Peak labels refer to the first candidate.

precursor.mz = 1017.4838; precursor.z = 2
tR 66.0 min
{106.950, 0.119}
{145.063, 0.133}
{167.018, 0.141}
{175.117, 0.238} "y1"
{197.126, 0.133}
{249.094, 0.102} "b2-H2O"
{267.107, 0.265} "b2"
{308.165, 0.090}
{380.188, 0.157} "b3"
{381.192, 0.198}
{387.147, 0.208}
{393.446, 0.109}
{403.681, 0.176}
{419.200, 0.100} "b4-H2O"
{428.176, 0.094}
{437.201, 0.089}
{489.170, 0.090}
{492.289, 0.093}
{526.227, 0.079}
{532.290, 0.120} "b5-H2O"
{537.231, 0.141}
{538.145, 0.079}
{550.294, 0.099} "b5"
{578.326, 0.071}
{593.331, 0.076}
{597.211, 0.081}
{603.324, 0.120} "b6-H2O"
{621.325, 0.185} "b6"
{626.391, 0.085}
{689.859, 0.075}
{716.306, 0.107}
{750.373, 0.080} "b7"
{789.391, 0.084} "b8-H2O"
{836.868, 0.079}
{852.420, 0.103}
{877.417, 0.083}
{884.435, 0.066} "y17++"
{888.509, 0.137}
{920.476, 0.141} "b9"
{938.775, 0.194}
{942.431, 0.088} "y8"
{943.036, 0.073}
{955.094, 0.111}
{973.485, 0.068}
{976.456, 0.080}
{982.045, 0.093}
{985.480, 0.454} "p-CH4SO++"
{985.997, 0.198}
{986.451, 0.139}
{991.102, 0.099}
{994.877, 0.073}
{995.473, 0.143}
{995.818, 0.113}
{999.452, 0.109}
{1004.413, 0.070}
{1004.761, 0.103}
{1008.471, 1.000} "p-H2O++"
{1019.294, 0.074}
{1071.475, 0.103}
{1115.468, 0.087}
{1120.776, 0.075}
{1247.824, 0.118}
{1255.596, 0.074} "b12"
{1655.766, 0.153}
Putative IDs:
1. EHIGLAEGLGDYASGEM[Oxidation]LR | 99%
Mods: oxidation on M17
Elemental formula: C86H136N24O31S
Precursor mass error: +0.3 ppm
Intensity explained: 40%
Bonds covered: 9 of 18
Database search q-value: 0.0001
Stretches of unproven order: E1-H2, G4-L5, G8-L9, G10-D11, A13-L18

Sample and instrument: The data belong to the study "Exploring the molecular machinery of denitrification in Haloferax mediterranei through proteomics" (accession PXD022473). Source organism: Haloferax mediterranei ATCC 33500. The proteins had been digested by trypsin. Peptides were fragmented with CID.